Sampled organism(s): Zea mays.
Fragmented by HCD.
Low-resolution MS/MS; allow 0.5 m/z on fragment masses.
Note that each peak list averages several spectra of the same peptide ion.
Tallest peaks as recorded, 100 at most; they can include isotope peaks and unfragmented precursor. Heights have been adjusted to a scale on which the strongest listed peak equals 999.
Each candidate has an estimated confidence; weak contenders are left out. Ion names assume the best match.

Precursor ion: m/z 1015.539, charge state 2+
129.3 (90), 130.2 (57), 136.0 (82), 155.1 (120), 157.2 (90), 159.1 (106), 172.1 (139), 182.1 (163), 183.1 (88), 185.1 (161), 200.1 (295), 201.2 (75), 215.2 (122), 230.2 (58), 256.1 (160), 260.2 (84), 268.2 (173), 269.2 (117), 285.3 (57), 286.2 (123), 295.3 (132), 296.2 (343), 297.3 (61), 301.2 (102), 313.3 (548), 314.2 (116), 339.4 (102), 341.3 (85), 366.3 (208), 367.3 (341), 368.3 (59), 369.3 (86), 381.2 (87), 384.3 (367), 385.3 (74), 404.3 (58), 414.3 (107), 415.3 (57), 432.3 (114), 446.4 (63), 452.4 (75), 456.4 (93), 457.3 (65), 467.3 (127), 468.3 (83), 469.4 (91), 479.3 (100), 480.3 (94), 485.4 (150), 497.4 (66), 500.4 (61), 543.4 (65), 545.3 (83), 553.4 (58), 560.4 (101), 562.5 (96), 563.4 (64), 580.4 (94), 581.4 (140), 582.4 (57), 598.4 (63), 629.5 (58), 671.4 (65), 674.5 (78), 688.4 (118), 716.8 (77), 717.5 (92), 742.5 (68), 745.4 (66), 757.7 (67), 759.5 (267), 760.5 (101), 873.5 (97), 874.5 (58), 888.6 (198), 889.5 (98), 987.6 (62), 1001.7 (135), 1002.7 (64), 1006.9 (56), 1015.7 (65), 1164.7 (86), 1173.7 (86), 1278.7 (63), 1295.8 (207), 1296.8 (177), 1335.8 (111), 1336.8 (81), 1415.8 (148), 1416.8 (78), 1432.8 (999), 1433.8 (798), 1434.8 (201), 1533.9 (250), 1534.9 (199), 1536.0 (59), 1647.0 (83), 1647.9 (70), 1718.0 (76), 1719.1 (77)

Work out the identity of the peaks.
159.1 immonium W | 172.1 a2 | 182.1 b2-H2O | 200.1 b2 | 260.2 y2 | 285.3 a3 | 295.3 b3-H2O | 296.2 b3-NH3 | 313.3 b3 | 366.3 b4-H2O | 367.3 b4-NH3 | 368.3 b4-NH3 13C | 384.3 b4 | 385.3 b4 13C | 446.4 y3 | 469.4 a5 | 479.3 b5-H2O | 497.4 b5 | 543.4 y4-NH3 | 560.4 y4 | 580.4 b6-H2O | 581.4 b6-NH3 | 582.4 b6-NH3 13C | 598.4 b6 | 671.4 y5-NH3 | 688.4 y5 | 742.5 y6-NH3 | 759.5 y6 | 760.5 y6 13C | 888.6 y7 | 889.5 y7 13C | 1001.7 y8 | 1002.7 y8 13C | 1164.7 y9 | 1278.7 y10 | 1335.8 y11 | 1336.8 y11 13C | 1415.8 y12-NH3 | 1416.8 y12-NH3 13C | 1432.8 y12 | 1433.8 y12 13C | 1533.9 y13 | 1534.9 y13 13C | 1647.0 y14 | 1647.9 y14 13C | 1718.0 y15 | 1719.1 y15 13C

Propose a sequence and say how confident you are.
QAIALTPGNYIEAQNWLK
Posterior probability: 0.99

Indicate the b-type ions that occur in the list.
b2, b3, b4, b5 and b6.

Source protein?
Photosystem I assembly protein Ycf3 (ycf3, P27324), residues 145 to 162.